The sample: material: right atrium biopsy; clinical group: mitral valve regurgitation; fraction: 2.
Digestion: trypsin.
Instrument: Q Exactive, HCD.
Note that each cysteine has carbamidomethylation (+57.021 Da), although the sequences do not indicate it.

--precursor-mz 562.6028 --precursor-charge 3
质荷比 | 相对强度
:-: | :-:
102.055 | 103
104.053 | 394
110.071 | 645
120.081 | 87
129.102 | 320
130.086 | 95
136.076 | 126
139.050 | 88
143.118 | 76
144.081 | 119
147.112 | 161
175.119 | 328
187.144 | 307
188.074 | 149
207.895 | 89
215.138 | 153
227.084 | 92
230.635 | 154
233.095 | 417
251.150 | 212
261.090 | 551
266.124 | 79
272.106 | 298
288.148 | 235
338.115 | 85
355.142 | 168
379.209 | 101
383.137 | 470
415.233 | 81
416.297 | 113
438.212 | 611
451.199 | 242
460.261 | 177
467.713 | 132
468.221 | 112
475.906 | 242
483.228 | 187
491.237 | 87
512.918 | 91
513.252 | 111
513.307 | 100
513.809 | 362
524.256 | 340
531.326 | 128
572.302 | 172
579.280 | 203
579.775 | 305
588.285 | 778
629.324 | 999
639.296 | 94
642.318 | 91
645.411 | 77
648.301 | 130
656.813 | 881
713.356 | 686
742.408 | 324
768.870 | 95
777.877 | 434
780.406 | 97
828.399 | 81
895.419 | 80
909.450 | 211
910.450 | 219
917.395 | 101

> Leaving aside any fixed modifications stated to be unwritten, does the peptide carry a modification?
No modification to report.

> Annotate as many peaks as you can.
175.119 y1
460.261 y3
230.635 y3^2
288.148 y4^2
467.713 y7^2
524.256 y8^2
588.285 y9^2
656.813 y10^2
438.212 y10^3
713.356 y11^2
475.906 y11^3
777.877 y12^2
261.090 b2
639.296 b5
917.395 y7-NH3
579.280 y9-H2O^2
579.775 y9-NH3^2
648.301 y10-NH3^2
768.870 y12-H2O^2
483.228 b8-NH3^2
233.095 a2
187.144 int. LT-CO
215.138 int. LT
251.150 int. LH
266.124 int. HQ
379.209 int. LHQ
102.055 imm. E
104.053 imm. M
110.071 imm. H

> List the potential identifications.
MELHQLTEEDRER, probability 0.99